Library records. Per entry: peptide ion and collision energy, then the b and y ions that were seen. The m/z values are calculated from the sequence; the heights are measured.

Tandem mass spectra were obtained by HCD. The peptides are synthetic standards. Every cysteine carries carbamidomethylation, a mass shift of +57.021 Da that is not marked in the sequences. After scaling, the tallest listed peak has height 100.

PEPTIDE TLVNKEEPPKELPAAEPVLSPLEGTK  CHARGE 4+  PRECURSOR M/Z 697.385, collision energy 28
147.113 4% <y(1)>;
215.139 14% <b(2)>;
305.182 6% <y(3)>;
314.207 5% <b(3)>;
322.684 9% <y(6) 2+>;
366.200 4% <y(7) 2+>;
422.742 3% <y(8) 2+>;
492.608 5% <b(13) 3+>;
516.287 3% <b(14) 3+>;
520.803 89% <y(10) 2+>;
539.966 5% <b(15) 3+>;
582.981 5% <b(16) 3+>;
615.332 3% <b(17) 3+>;
633.340 3% <b(11) 2+>;
644.361 36% <y(6)>;
685.388 4% <b(6)>;
689.882 8% <b(12) 2+>;
731.393 49% <y(7)>;
738.409 5% <b(13) 2+>;
747.411 4% <b(21) 3+>;
773.927 23% <b(14) 2+>;
809.446 31% <b(15) 2+>;
814.430 30% <b(7)>;
844.477 73% <y(8)>;
873.967 100% <b(16) 2+>;
911.483 4% <b(8)>;
922.494 4% <b(17) 2+>;
943.546 18% <y(9)>;
972.028 15% <b(18) 2+>;
1040.599 38% <y(10)>;
1378.758 4% <b(12)>

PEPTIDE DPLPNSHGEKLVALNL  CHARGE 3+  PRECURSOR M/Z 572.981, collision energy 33
132.102 59% <y(1)>;
213.087 100% <b(2)>;
246.145 45% <y(2)>;
326.171 48% <b(3)>;
359.229 6% <y(3)>;
423.224 4% <b(4)>;
430.266 3% <y(4)>;
529.334 1% <y(5)>;
590.838 1% <y(11) 2+>;
594.804 7% <b(11) 2+>;
644.338 6% <b(12) 2+>;
647.859 2% <y(12) 2+>;
679.857 8% <b(13) 2+>;
696.386 21% <y(13) 2+>;
736.399 9% <b(14) 2+>;
752.928 4% <y(14) 2+>;
793.420 1% <b(15) 2+>;
947.422 2% <b(9)>;
956.578 1% <y(9)>

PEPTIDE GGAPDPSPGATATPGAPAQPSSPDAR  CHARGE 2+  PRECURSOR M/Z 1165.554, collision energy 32
115.050 1% <b(2)>;
175.119 4% <y(1)>;
186.087 2% <b(3)>;
246.156 30% <y(2)>;
283.140 3% <b(4)>;
361.183 1% <y(3)>;
398.167 3% <b(5)>;
458.236 12% <y(4)>;
495.220 3% <b(6)>;
545.268 6% <y(5)>;
582.252 21% <b(7)>;
625.810 3% <y(13) 2+>;
632.300 3% <y(6)>;
676.334 1% <y(14) 2+>;
679.305 2% <b(8)>;
729.353 71% <y(7)>;
736.326 3% <b(9)>;
762.376 1% <y(16) 2+>;
807.363 9% <b(10)>;
857.411 7% <y(8)>;
874.932 29% <y(19) 2+>;
908.411 7% <b(11)>;
918.448 2% <y(20) 2+>;
928.448 3% <y(9)>;
966.974 27% <y(21) 2+>;
979.448 5% <b(12)>;
1024.488 1% <y(22) 2+>;
1025.501 58% <y(10)>;
1073.014 15% <y(23) 2+>;
1080.496 13% <b(13)>;
1096.538 5% <y(11)>;
1108.533 3% <y(24) 2+>;
1153.560 7% <y(12)>;
1177.548 1% <b(14)>;
1234.570 1% <b(15)>;
1250.612 100% <y(13)>;
1305.607 5% <b(16)>;
1351.660 19% <y(14)>;
1402.660 1% <b(17)>;
1422.697 14% <y(15)>;
1473.697 1% <b(18)>;
1523.745 14% <y(16)>;
1594.782 3% <y(17)>;
1601.755 2% <b(19)>;
1651.803 3% <y(18)>;
1748.856 21% <y(19)>;
1835.888 2% <y(20)>;
1932.941 3% <y(21)>

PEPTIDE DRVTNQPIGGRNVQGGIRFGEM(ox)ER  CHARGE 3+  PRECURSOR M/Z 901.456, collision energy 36
175.119 100% <y(1)>;
272.135 23% <b(2)>;
304.162 14% <y(2)>;
357.680 4% <b(6) 2+>;
371.204 5% <b(3)>;
451.197 5% <y(3)>;
472.251 4% <b(4)>;
586.294 11% <b(5)>;
597.821 14% <b(11) 2+>;
654.842 9% <b(12) 2+>;
714.353 34% <b(6)>;
768.406 7% <b(14) 2+>;
796.916 3% <b(15) 2+>;
811.406 7% <b(7)>;
825.427 8% <b(16) 2+>;
861.429 8% <y(15) 2+>;
924.490 12% <b(8)>;
946.481 5% <y(17) 2+>;
960.020 4% <b(18) 2+>;
1038.533 5% <b(10)>;
1062.064 4% <b(20) 2+>;
1126.586 12% <b(21) 2+>

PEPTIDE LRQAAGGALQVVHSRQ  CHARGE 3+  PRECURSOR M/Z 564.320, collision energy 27
147.076 22% <y(1)>;
264.138 25% <y(4) 2+>;
270.192 4% <b(2)>;
303.178 3% <y(2)>;
313.672 18% <y(5) 2+>;
363.206 36% <y(6) 2+>;
390.210 26% <y(3)>;
419.748 24% <b(9) 2+>;
427.236 22% <y(7) 2+>;
483.778 56% <y(8) 2+>;
519.296 4% <y(9) 2+>;
527.268 67% <y(4)>;
533.312 26% <b(11) 2+>;
540.325 4% <b(5)>;
582.846 5% <b(12) 2+>;
597.347 3% <b(6)>;
626.337 71% <y(5)>;
651.375 15% <b(13) 2+>;
654.368 6% <b(7)>;
711.384 4% <y(14) 2+>;
725.405 100% <y(6)>;
838.489 33% <b(9)>;
853.464 27% <y(7)>;
966.548 28% <y(8)>;
1065.616 13% <b(11)>;
1164.685 10% <b(12)>

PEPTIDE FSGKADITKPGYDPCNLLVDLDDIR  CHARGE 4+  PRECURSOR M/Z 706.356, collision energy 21
175.119 4% <y(1)>;
288.203 8% <y(2)>;
316.174 2% <y(5) 2+>;
373.688 2% <y(6) 2+>;
403.230 3% <y(3)>;
423.222 13% <y(7) 2+>;
474.761 4% <b(9) 2+>;
479.764 7% <y(8) 2+>;
518.257 18% <y(4)>;
536.306 2% <y(9) 2+>;
546.592 2% <b(15) 3+>;
584.607 31% <b(16) 3+>;
606.288 2% <b(6)>;
622.301 58% <b(17) 3+>;
631.341 20% <y(5)>;
633.330 4% <b(12) 2+>;
659.996 20% <b(18) 3+>;
690.843 18% <b(13) 2+>;
719.372 3% <b(7)>;
731.361 3% <b(20) 3+>;
739.370 3% <b(14) 2+>;
746.368 87% <y(6)>;
819.385 14% <b(15) 2+>;
845.436 100% <y(7)>;
876.406 77% <b(16) 2+>;
932.949 75% <b(17) 2+>;
958.520 30% <y(8)>;
989.491 35% <b(18) 2+>;
1039.025 3% <b(19) 2+>;
1071.604 2% <y(9)>;
1096.538 7% <b(20) 2+>

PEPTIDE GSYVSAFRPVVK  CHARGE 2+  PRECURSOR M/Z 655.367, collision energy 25
145.061 2% <b(2)>;
147.113 24% <y(1)>;
246.181 14% <y(2)>;
308.124 50% <b(3)>;
345.250 1% <y(3)>;
407.193 17% <b(4)>;
408.758 1% <y(7) 2+>;
434.719 1% <b(8) 2+>;
442.302 16% <y(4)>;
452.274 12% <y(8) 2+>;
483.246 2% <b(9) 2+>;
494.225 7% <b(5)>;
501.808 22% <y(9) 2+>;
532.780 2% <b(10) 2+>;
565.262 4% <b(6)>;
582.314 4% <b(11) 2+>;
583.340 30% <y(10) 2+>;
598.404 11% <y(5)>;
626.856 5% <y(11) 2+>;
712.330 1% <b(7)>;
745.472 27% <y(6)>;
816.509 27% <y(7)>;
868.431 13% <b(8)>;
903.541 100% <y(8)>;
1002.609 20% <y(9)>;
1064.552 13% <b(10)>;
1163.621 24% <b(11)>;
1165.673 2% <y(10)>

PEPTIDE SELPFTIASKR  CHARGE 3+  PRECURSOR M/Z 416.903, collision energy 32
175.119 23% <y(1)>;
195.627 1% <y(3) 2+>;
217.082 92% <b(2)>;
231.145 2% <y(4) 2+>;
287.687 3% <y(5) 2+>;
303.214 4% <y(2)>;
330.166 4% <b(3)>;
338.211 5% <y(6) 2+>;
390.246 17% <y(3)>;
411.745 13% <y(7) 2+>;
427.219 1% <b(4)>;
460.272 67% <y(8) 2+>;
461.283 62% <y(4)>;
516.814 7% <y(9) 2+>;
574.367 40% <y(5)>;
675.415 100% <y(6)>;
822.483 55% <y(7)>;
919.536 11% <y(8)>